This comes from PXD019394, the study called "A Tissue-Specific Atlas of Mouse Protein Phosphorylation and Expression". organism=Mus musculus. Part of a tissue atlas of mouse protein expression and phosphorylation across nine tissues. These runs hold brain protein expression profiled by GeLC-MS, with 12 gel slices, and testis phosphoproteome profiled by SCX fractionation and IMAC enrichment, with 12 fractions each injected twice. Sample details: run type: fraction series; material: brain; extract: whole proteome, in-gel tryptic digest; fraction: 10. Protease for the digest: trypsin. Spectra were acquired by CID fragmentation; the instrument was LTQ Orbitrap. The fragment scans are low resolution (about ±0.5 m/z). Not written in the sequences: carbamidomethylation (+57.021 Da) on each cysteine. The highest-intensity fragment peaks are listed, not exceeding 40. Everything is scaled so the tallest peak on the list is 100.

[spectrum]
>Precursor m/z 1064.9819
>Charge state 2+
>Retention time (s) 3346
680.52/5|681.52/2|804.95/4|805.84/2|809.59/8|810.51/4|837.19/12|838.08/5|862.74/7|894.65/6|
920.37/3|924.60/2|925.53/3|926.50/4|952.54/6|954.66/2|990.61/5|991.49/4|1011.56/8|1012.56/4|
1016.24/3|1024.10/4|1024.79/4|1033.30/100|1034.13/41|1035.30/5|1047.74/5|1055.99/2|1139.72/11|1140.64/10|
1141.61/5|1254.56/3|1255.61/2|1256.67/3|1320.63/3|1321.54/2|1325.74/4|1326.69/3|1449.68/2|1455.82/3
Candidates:
#1 LLDDAM[Oxidation]EADKSDEWFATR, 99%
Modified residues: oxidation on M6
Elemental formula: C91H137N23O34S
Explained intensity: 30%
Bond coverage: 8 of 17
Source protein: Glyoxalase domain-containing protein 4 (Glod4, Q9CPV4)
Order not fixed by the main ion series: L1-D3, A5-E7, A8-D9, W14-R18
Peak identities: 680.52 = y_5 | 681.52 = y_5 isotope | 809.59 = y_6 | 810.51 = y_6 isotope | 837.19 = y_14^2+ | 894.65 = y_15^2+ | 924.60 = y_7 | 990.61 = b_9 | 1011.56 = y_8 | 1012.56 = y_8 isotope | 1139.72 = y_9 | 1140.64 = y_9 isotope | 1320.63 = b_12 | 1321.54 = b_12 isotope | 1325.74 = y_11 | 1326.69 = y_11 isotope | 1449.68 = b_13